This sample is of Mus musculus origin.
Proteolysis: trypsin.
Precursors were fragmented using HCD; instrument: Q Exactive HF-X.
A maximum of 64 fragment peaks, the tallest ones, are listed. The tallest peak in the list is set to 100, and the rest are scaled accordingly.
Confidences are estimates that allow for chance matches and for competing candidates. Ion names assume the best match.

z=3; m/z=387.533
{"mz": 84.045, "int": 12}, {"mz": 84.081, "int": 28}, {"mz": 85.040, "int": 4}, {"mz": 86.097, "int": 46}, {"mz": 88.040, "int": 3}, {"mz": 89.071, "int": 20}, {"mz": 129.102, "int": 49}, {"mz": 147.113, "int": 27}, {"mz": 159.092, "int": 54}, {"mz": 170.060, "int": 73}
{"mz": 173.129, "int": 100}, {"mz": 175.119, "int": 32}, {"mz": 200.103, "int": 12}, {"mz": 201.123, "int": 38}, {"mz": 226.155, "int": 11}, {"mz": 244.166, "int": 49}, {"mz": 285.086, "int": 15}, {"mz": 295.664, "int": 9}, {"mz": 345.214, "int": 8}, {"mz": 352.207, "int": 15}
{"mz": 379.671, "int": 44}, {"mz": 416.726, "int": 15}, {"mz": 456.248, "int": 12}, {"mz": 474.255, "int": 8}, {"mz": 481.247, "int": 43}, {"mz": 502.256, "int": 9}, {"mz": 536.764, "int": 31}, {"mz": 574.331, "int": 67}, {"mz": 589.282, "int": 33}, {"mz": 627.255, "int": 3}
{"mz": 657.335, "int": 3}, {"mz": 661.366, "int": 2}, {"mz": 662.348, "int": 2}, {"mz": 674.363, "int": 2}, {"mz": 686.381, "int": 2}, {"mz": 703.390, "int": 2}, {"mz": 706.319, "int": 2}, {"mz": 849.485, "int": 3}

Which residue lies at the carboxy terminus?
R, that is, arginine.

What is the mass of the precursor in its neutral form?
It comes to 1159.577 Da, via (m/z − 1.00728) × 3.

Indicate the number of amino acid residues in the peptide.
A total of 10 residues.

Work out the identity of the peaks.
m/z 175.12: y1+
m/z 295.66: y5++
m/z 352.21: y6++
m/z 416.73: y7++
m/z 481.25: y8++
m/z 200.10: b2+
m/z 502.26: y4-NH3+
m/z 686.38: y6-NH3+
m/z 536.76: y9-NH3++
m/z 84.05: immonium E-H2O
m/z 86.10: immonium L/I

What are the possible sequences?
AQEELAGMRR (confidence 99%)

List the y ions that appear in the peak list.
y1, y5, y6, y7 and y8.

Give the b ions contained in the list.
b2.